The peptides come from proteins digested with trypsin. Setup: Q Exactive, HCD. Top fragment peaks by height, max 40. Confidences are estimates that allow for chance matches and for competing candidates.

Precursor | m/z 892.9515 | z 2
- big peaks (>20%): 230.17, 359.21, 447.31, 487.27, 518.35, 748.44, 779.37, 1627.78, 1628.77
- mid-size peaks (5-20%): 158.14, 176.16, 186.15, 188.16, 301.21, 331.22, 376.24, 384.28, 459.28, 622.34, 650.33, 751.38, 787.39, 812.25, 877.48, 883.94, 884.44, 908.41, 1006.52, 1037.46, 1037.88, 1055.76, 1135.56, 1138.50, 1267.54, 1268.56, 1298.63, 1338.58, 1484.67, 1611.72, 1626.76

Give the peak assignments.
mz,ion
230.17,whole tag
359.21,b1
447.31,y2
487.27,b2
518.35,y3
779.37,b4
748.44,y5
650.33,b3
1037.46,b6
331.22,a1
884.44,p-NH3++
1135.56,y8
1006.52,y7
622.34,a3
908.41,b5
1138.50,b7
459.28,a2
1267.54,b8
751.38,a4
1298.63,y9
883.94,p-H2O++
877.48,y6
1338.58,b9

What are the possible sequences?
(+229.16)-EQYEEETEAK(+229.16)A
P(correct): 99%

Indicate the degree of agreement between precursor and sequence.
The theoretical value, m/z 892.9514, yields a relative error of +0.2 ppm.